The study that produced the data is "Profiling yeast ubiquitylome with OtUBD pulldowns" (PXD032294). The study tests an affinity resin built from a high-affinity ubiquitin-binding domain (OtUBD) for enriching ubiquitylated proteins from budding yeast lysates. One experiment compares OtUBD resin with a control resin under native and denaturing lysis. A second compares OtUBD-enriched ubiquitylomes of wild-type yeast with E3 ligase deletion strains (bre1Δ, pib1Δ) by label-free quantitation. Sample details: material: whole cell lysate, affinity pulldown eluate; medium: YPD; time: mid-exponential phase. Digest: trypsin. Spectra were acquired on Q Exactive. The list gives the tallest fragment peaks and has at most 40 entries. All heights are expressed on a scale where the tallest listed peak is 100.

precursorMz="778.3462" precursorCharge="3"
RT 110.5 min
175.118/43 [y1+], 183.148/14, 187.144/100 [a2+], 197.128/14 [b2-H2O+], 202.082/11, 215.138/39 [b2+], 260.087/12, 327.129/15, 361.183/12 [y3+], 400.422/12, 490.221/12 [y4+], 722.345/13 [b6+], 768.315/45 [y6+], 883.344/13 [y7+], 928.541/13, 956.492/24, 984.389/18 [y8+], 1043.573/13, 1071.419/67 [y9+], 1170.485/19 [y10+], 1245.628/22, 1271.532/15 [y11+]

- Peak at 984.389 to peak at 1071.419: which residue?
  gap=87.030; residue=serine (S); residue mass=87.032

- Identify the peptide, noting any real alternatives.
  * TIMVNYNPETVSTDYDEADR (secure, 99%)

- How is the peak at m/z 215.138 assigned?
  Assignment for m/z 215.138: b2+, i.e. the first 2 residues (TI), charge 1+.

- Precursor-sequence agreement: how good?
  Error in ppm: +0.1 (calculated m/z 778.3461).

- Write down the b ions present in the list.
  b2 and b6.